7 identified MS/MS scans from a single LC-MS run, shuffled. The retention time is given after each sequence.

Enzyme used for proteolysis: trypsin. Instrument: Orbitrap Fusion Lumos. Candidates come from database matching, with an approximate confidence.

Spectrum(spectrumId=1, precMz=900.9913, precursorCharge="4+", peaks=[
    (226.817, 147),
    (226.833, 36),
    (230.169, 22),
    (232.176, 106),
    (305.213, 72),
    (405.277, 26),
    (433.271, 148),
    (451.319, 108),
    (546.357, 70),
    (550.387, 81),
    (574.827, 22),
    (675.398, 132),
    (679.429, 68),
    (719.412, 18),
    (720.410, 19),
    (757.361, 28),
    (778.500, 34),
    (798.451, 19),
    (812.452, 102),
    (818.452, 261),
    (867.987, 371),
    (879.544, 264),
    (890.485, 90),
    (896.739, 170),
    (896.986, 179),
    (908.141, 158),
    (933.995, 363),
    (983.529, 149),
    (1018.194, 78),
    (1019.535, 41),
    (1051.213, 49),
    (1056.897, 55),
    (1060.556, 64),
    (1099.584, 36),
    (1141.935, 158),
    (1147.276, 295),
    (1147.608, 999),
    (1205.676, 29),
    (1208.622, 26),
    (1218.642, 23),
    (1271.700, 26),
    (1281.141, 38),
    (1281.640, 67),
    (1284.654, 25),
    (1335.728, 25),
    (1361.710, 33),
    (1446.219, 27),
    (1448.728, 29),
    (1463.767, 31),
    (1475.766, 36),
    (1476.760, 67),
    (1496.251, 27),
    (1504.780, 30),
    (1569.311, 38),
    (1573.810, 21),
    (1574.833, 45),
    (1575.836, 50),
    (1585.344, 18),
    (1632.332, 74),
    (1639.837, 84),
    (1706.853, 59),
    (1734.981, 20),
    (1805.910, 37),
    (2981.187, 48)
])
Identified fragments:
mz,ion
451.319,y1
550.387,y2
679.429,y3
778.500,y4
879.544,y5
574.827,y8^2+
818.452,y12^2+
1734.981,y13
867.987,y13^2+
1205.676,y16^2+
890.485,y18^3+
1463.767,y20^2+
1056.897,y22^3+
433.271,b1
546.357,b2
675.398,b3
1060.556,b6
812.452,b8^2+
933.995,b10^2+
983.529,b11^2+
1361.710,b18^2+
908.141,b18^3+
1218.642,b15-17^2+
405.277,a1
896.739,p-17^4+
305.213,cleaved tag
896.986,p-17^4+ isotope
Putative peptide: (+304.21)-QLEQEQMK(+304.21)QDVPSFRPGDTVEVK(+304.21), probability 99%
RT (min): 66.3

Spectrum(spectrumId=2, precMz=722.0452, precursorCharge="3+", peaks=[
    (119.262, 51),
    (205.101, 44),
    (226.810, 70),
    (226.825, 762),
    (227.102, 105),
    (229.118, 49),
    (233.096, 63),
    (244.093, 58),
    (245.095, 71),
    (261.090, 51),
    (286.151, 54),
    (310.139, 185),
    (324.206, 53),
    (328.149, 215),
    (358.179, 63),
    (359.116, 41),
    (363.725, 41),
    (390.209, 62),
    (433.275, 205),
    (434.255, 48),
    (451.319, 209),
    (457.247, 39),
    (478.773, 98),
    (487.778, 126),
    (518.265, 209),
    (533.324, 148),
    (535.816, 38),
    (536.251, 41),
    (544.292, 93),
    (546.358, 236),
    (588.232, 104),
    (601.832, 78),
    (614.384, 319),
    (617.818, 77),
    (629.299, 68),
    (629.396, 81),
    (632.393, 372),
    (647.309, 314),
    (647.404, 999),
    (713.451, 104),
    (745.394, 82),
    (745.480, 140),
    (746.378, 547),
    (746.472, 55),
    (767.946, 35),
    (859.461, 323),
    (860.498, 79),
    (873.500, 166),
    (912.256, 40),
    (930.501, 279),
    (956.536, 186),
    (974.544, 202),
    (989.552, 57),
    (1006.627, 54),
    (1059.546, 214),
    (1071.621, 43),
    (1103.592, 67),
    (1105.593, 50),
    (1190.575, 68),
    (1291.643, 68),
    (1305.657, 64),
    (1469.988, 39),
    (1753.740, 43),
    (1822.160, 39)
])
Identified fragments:
mz,ion
390.209,y3
518.265,y4
647.309,y5
746.378,y6
859.461,y7
930.501,y8
1059.546,y9
1190.575,y10
1291.643,y11
433.275,b1
546.358,b2
647.404,b3
873.500,b5
974.544,b6
1105.593,b7
1305.657,b9
286.151,y2-17
629.299,y5-18
457.247,y8-17^2+
629.396,b3-18
956.536,b6-18
205.101,int. TM-28
227.102,int. PE
229.118,int. VE
233.096,int. TM
261.090,int. ME
310.139,int. TPE-18
328.149,int. TPE
588.232,int. PETME
Putative peptide: (+304.21)-QLTPETMEAIVEQSQR, probability 99%
Probable second peptide in the scan: (+304.21)-EVVIDENVINEGAQPM(+15.99)LVYK(+304.21) (4+, m/z 721.89): y1 451.319, b2 533.324, y2 614.384, b3 632.393, y3 713.451, b4 745.480, b5 860.498, b6 989.552, b7 1103.592
RT (min): 79.2

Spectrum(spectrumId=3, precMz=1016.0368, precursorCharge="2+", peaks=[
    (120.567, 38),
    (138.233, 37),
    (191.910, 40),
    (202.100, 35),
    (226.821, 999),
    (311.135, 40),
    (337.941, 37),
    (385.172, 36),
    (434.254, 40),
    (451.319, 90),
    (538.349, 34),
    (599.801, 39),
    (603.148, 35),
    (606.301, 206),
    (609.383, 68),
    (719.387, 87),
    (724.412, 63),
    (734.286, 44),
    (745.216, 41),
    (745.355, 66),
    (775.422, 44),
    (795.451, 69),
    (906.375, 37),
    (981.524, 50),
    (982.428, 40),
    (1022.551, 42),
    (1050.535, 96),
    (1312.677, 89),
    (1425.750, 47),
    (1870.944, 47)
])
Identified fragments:
mz,ion
451.319,y1
538.349,y2
609.383,y3
724.412,y4
795.451,y5
981.524,y6
1312.677,y9
1425.750,y10
434.254,b1
606.301,b3
719.387,b4
1050.535,b7
599.801,y8-17^2+
Putative peptide: (+304.21)-EGDLPAYWADASK(+304.21), probability 99%
RT (min): 73.5

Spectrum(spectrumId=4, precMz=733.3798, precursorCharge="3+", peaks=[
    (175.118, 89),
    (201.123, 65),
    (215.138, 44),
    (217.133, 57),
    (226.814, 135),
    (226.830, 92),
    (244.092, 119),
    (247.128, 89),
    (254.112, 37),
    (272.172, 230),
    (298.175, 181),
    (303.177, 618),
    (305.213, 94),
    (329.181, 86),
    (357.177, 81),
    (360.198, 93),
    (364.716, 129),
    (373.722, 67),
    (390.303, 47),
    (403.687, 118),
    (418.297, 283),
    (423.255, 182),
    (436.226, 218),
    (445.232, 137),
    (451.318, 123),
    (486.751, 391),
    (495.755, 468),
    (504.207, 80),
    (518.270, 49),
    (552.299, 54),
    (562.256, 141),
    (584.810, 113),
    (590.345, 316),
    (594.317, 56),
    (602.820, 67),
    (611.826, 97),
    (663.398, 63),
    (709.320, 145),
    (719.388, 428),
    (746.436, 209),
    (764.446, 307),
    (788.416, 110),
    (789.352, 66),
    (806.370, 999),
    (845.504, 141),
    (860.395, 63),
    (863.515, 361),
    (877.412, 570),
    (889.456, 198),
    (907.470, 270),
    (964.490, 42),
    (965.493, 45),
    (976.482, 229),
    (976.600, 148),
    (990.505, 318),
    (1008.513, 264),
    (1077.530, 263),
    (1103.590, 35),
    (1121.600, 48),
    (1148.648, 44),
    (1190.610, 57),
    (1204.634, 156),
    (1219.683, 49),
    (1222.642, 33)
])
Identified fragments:
mz,ion
175.118,y1
303.177,y2
562.256,y5
709.320,y6
806.370,y7
403.687,y7^2+
877.412,y8
976.482,y9
1077.530,y10
1190.610,y11
418.297,b1
590.345,b3
719.388,b4
907.470,b6
1008.513,b7
1121.600,b8
1222.642,b9
789.352,y7-17
860.395,y8-17
788.416,b5-18
889.456,b6-18
990.505,b7-18
1103.590,b8-18
1204.634,b9-18
390.303,a1
201.123,int. TV
215.138,int. TI
244.092,int. DQ
504.207,int. PFGSD
305.213,cleaved tag
Putative peptide: (+304.21)-IGDESTTITVAPFGSDQR, probability 99%
RT (min): 71.1

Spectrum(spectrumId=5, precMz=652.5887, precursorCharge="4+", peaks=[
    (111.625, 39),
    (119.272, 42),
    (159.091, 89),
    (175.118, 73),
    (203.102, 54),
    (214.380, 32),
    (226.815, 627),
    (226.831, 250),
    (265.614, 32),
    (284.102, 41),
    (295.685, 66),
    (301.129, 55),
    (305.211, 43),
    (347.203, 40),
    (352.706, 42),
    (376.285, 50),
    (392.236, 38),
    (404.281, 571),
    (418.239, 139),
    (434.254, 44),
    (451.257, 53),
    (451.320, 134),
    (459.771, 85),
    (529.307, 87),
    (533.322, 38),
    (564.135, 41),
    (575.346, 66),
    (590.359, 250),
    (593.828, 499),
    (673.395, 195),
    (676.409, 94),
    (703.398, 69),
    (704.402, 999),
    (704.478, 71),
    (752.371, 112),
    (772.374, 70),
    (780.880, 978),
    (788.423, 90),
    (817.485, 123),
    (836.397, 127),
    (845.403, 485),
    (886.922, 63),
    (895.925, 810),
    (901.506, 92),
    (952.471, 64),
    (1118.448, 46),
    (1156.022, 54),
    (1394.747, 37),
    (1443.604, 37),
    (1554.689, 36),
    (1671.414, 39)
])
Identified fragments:
mz,ion
175.118,y1
347.203,y3
418.239,y4
673.395,y7
788.423,y8
901.506,y9
451.257,y9^2+
529.307,y10^2+
593.828,y11^2+
752.371,y14^2+
780.880,y15^2+
845.403,y16^2+
895.925,y17^2+
952.471,y18^2+
404.281,b1
590.359,b2
704.402,b3
817.485,b4
772.374,y15-17^2+
836.397,y16-18^2+
886.922,y17-18^2+
376.285,a1
676.409,a3
301.129,int. WN
159.091,Imm-W
305.211,cleaved tag
Putative peptide: (+304.21)-VWNITEGSDDERIDAAIAATR, probability 99%
RT (min): 76.2

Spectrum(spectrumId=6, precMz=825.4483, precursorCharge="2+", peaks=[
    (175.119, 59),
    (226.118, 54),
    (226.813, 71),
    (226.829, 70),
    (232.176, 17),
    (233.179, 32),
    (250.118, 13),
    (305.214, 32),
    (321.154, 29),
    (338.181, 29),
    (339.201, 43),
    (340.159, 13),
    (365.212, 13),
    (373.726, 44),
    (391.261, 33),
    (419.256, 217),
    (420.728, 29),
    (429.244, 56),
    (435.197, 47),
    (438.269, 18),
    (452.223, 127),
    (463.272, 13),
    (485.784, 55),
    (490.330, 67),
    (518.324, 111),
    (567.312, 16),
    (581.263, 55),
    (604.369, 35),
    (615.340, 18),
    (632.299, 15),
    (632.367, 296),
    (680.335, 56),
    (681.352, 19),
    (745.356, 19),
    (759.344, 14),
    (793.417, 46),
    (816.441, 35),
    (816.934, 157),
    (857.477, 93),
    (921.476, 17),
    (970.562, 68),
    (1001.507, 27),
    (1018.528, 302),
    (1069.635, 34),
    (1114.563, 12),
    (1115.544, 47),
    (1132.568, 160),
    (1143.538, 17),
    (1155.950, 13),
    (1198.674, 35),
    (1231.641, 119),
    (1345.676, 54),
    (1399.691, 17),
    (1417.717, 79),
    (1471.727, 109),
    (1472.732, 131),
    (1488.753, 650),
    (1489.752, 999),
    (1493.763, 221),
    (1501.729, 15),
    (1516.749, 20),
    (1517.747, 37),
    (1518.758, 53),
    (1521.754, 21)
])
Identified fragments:
mz,ion
175.119,y1
338.181,y2
452.223,y3
581.263,y4
680.335,y5
793.417,y6
921.476,y7
1018.528,y8
1132.568,y9
1231.641,y10
419.256,b1
518.324,b2
632.367,b3
857.477,b5
970.562,b6
1069.635,b7
1198.674,b8
321.154,y2-17
435.197,y3-17
1001.507,y8-17
1114.563,y9-18
1115.544,y9-17
615.340,b3-17
391.261,a1
490.330,a2
604.369,a3
816.441,p-18^2+
816.934,p-17^2+
226.118,int. PQ
339.201,int. PQI
340.159,int. NPQ
438.269,int. PQIV
567.312,int. PQIVE
681.352,int. PQIVEN
305.214,cleaved tag
Putative peptide: (+304.21)-NVNPQIVENYR, probability 99%
RT (min): 54.5

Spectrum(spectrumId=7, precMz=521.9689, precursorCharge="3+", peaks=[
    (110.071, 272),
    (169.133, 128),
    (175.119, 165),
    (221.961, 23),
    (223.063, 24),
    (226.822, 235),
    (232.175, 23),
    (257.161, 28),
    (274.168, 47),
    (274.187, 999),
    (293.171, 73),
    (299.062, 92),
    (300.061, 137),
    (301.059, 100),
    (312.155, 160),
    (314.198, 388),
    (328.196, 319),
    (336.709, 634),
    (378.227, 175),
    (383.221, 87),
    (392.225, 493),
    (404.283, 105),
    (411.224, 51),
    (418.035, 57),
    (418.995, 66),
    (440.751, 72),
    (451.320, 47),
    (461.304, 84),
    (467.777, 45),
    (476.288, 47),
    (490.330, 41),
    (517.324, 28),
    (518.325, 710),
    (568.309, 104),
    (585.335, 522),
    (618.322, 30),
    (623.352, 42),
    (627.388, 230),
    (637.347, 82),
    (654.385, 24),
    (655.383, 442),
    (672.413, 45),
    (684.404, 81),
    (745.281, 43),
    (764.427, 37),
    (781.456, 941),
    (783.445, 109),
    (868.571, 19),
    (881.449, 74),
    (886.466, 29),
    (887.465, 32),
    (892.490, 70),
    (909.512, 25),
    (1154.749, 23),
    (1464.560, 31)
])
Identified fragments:
mz,ion
175.119,y1
274.187,y2
585.335,y5
293.171,y5^2+
684.404,y6
781.456,y7
909.512,y8
404.283,b1
461.304,b2
518.325,b3
655.383,b4
328.196,b4^2+
783.445,b5
392.225,b5^2+
440.751,b6^2+
257.161,y2-17
568.309,y5-17
764.427,y7-17
892.490,y8-17
383.221,b5-18^2+
637.347,b10-17^2+
490.330,a3
627.388,a4
312.155,int. PVD
411.224,int. VPVD
110.071,Imm-H
Putative peptide: (+304.21)-VGGHQPVPVDVR, probability 99%
RT (min): 45.2